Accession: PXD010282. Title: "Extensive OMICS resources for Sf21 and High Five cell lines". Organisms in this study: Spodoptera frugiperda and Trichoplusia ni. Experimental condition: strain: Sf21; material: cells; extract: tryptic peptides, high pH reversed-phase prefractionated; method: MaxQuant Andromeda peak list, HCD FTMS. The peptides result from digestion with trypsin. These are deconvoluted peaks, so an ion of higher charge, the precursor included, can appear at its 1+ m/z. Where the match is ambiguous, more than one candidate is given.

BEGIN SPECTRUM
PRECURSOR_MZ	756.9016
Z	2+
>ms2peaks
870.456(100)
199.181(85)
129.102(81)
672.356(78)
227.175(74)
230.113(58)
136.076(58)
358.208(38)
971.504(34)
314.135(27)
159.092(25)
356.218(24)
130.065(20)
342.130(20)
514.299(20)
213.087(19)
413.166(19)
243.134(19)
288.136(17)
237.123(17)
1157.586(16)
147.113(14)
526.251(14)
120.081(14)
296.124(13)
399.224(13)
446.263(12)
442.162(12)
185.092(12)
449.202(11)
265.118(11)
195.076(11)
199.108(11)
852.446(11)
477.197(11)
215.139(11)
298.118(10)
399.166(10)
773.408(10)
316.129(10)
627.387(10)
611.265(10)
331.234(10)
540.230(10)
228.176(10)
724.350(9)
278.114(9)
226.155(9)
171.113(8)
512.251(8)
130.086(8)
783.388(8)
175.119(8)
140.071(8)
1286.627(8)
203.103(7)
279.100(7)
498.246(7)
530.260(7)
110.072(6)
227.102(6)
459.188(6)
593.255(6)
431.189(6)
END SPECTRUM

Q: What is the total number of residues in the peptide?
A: 13 amino acid residues.

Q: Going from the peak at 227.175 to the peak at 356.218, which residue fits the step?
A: The observed gap, 129.043, agrees with the residue mass of glutamate (E), 129.043.

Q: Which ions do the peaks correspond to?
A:
147.113  y1
331.234  y3
446.263  y4
672.356  y6
773.408  y7
870.456  y8
971.504  y9
1157.586  y10
1286.627  y11
227.175  b2
356.218  b3
129.102  y1-H2O
130.086  y1-NH3
852.446  y8-H2O
199.181  a2
171.113  internal TP-CO
199.108  internal TP
215.139  internal LE-CO
227.102  internal PE
243.134  internal LE
288.136  internal WT
298.118  internal EW-H2O
316.129  internal EW
342.130  internal PED
413.166  internal PEDA
526.251  internal PEDAL
530.260  internal LEWT
540.230  internal PTPED
611.265  internal PTPEDA
159.092  imm W
228.176  b2 isotope

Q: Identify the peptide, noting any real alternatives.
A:
#1 ILEWTPTPEDALK - 0.99

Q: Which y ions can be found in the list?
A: y1, y3, y4, y6, y7, y8, y9, y10 and y11.

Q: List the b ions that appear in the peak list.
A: b2 and b3.